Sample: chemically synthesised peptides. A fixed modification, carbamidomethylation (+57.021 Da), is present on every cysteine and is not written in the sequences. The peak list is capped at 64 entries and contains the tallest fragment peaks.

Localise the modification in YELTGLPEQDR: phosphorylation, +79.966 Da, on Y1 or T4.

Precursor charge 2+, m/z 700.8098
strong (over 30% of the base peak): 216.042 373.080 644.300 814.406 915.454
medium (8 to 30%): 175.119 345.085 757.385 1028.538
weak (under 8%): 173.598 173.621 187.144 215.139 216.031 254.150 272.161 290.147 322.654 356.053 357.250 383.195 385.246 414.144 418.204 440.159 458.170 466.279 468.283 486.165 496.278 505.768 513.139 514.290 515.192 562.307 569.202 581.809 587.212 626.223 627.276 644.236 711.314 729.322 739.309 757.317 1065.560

So it is Y1: Y[+79.9663]ELTGLPEQDR. Judged by b2 at 373.080, y8 at 915.454 and y9 at 1028.538, the fit is to Y1 and not to T4.

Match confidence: 0.99
Assignments: 175.119 -> y1, 290.147 -> y2, 418.204 -> y3, 644.300 -> y5, 322.654 -> y5^2+, 757.385 -> y6, 814.406 -> y7, 915.454 -> y8, 1028.538 -> y9, 373.080 -> b2, 486.165 -> b3, 587.212 -> b4, 644.236 -> b5, 757.317 -> b6, 627.276 -> y5-NH3, 505.768 -> y9-H2O^2+, 569.202 -> b4-H2O, 626.223 -> b5-H2O, 739.309 -> b6-H2O, 216.042 -> a1, 345.085 -> a2, 458.170 -> a3, 729.322 -> a6, 187.144 -> int. LT-CO, 215.139 -> int. LT, 254.150 -> int. LTG-H2O, 272.161 -> int. LTG, 385.246 -> int. LTGL